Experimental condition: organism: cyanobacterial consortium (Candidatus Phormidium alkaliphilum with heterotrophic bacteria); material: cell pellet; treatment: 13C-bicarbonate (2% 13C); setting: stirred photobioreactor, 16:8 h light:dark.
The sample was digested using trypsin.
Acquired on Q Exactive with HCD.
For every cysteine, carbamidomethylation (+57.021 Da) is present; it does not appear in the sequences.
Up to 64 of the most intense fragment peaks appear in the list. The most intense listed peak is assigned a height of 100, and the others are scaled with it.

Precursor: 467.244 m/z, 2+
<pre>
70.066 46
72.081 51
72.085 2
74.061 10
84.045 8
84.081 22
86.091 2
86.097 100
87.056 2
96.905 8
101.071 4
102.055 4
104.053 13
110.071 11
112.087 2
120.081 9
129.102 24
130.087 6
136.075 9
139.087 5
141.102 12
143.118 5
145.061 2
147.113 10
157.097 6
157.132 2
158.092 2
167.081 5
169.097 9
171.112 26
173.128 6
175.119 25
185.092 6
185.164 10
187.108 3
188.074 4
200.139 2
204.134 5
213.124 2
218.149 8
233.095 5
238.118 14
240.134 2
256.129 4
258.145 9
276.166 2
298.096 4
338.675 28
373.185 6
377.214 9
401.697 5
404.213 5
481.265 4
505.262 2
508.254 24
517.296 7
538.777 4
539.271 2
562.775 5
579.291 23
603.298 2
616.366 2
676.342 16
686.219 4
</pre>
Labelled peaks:
- immonium P, 70.07
- immonium T, 74.06
- immonium L/I, 86.10
- immonium M, 104.05
- immonium R-NH3, 112.09
- int(PA-CO), 141.10
- a2, 143.12
- int(GS), 145.06
- int(SP-CO), 157.10
- y1-NH3, 158.09
- int(SP-H2O), 167.08
- int(PA), 169.10
- b2, 171.11
- y1, 175.12
- int(SP), 185.09
- int(MT), 233.10
- int(SPA-H2O), 238.12
- b3-H2O, 240.13
- int(SPA), 256.13
- b3, 258.15
- y2, 276.17
- y6 2+, 338.68
- y7-H2O 2+, 373.19
- y3, 377.21
- y8-H2O 2+, 401.70
- y4, 508.25
- y5, 579.29
- y6, 676.34
Peptide matches:
* LGSPAMTTR, 0.99
Molecular formula: C38H68N12O13S; Matched intensity: 62%; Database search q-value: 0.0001; Precursor neutral mass: 932.473 Da; Order taken from the database: L1-G2
Probably mixed in: HCESGDVVIADAK (3+, m/z 467.55): y1 147.11, y2 218.15, b2 298.10, y4 404.21, y5 517.30, y6 616.37, b6 686.22